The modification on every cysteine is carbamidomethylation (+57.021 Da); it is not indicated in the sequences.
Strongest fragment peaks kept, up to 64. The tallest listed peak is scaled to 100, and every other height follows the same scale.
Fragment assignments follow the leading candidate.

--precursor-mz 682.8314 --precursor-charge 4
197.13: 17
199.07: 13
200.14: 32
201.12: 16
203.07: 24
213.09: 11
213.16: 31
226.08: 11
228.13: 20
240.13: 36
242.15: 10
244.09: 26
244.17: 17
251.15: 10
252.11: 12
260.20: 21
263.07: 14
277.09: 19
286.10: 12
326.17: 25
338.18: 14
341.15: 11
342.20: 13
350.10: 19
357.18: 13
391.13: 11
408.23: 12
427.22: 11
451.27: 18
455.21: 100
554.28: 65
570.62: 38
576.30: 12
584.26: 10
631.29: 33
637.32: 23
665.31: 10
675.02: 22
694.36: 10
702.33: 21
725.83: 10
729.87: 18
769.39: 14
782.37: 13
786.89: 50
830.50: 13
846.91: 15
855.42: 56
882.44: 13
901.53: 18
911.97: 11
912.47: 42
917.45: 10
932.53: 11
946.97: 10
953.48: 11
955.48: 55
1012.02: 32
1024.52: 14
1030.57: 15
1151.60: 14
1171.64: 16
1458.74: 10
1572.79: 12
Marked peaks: 203.07 = b(2), 260.20 = y(2), 286.10 = b(3)-64, 338.18 = int. SIH, 342.20 = int. EVL, 350.10 = b(3), 357.18 = int. ENI, 391.13 = int. M[+15.9949]EN, 451.27 = y(7)^2+, 570.62 = y(14)^3+, 637.32 = y(10)^2+, 675.02 = y(17)^3+, 694.36 = y(11)^2+, 729.87 = y(12)^2+, 786.89 = y(13)^2+, 830.50 = y(6), 846.91 = y(14)-17^2+, 855.42 = y(14)^2+, 901.53 = y(7), 911.97 = y(15)^2+, 946.97 = y(16)-17^2+, 955.48 = y(16)^2+, 1012.02 = y(17)^2+, 1030.57 = y(8), 1458.74 = y(12), 1572.79 = y(13)
Candidates, best first:
1) SDM[+15.9949]ENIISIHNANNEEAWREVLK | confident, 99%
PTMs: oxidation on M3 | Mass error: +1.6 ppm | Share of listed intensity explained: 42% | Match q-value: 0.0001 | Observed mass: 2727.296 Da

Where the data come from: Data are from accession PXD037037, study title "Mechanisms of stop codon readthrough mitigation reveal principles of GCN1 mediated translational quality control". The study's record names Caenorhabditis elegans and Homo sapiens. Enzymatic digestion was performed using trypsin. Fragment spectra were generated by HCD and measured on Q Exactive HF.